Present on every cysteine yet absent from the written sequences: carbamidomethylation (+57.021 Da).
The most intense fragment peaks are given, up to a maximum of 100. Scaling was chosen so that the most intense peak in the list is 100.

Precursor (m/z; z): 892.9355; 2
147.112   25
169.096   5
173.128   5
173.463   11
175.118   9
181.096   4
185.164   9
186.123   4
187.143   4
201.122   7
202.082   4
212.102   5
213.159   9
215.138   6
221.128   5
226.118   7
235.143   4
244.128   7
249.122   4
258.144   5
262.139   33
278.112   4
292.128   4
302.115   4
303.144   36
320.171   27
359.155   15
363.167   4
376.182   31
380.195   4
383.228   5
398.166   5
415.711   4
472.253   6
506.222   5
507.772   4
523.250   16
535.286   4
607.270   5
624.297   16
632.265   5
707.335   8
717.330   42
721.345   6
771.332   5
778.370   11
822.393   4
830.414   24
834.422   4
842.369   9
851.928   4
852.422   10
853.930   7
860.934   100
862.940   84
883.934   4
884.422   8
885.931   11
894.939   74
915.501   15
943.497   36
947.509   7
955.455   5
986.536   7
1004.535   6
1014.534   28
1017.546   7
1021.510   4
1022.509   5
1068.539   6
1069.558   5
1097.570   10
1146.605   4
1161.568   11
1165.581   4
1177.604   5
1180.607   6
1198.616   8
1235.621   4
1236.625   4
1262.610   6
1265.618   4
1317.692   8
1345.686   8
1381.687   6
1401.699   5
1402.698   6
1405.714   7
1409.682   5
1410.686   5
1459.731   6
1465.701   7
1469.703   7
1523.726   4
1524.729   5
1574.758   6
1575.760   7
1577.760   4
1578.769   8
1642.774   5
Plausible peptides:
1. YRPNADIIAM(+15.99)TFNDK, probability 0.99
Mods: oxidation on M10
Monoisotopic mass: 1783.8563 Da
Error: +0.1 ppm
Explained intensity: 60%
Bonds covered: 10 of 14
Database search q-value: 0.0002
Neutral mass: 1783.856 Da
Stretches of unproven order: Y1-R2, P3-D6
Identified fragments:
* 147.112 = y1
* 262.139 = y2
* 376.182 = y3
* 523.250 = y4
* 624.297 = y5
* 771.332 = y6
* 842.369 = y7
* 955.455 = y8
* 1068.539 = y9
* 1465.701 = y13
* 320.171 = b2
* 717.330 = b6
* 830.414 = b7
* 415.711 = b7++
* 943.497 = b8
* 472.253 = b8++
* 1014.534 = b9
* 507.772 = b9++
* 1161.568 = b10
* 1262.610 = b11
* 1409.682 = b12
* 1523.726 = b13
* 244.128 = y2-H2O
* 359.155 = y3-NH3
* 506.222 = y4-NH3
* 607.270 = y5-NH3
* 707.335 = y6-CH4SO
* 778.370 = y7-CH4SO
* 1004.535 = y9-CH4SO
* 1401.699 = y13-CH4SO
* 303.144 = b2-NH3
* 1097.570 = b10-CH4SO
* 1198.616 = b11-CH4SO
* 1345.686 = b12-CH4SO
* 1459.731 = b13-CH4SO
* 1574.758 = b14-CH4SO
* 915.501 = a8
* 986.536 = a9
* 1381.687 = a12
* 860.934 = precursor-CH4SO++
* 883.934 = precursor-H2O++
* 884.422 = precursor-NH3++
* 363.167 = internal TFN
* 398.166 = internal PNAD
* 1402.698 = y13-CH4SO isotope
* 1410.686 = b12 isotope
* 1524.729 = b13 isotope
* 1575.760 = b14-CH4SO isotope

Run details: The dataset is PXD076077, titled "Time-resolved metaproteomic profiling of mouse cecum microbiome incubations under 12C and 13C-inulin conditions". Cecal microbial cells incubated anaerobically at 37 °C in 10-fold diluted Gifu medium with 4 g/l inulin or U-13C-inulin; proteins trypsin-digested; label-free DDA LC-MS/MS on Orbitrap Fusion. Digestion: trypsin. Instrument: Orbitrap Fusion (fragmentation by HCD).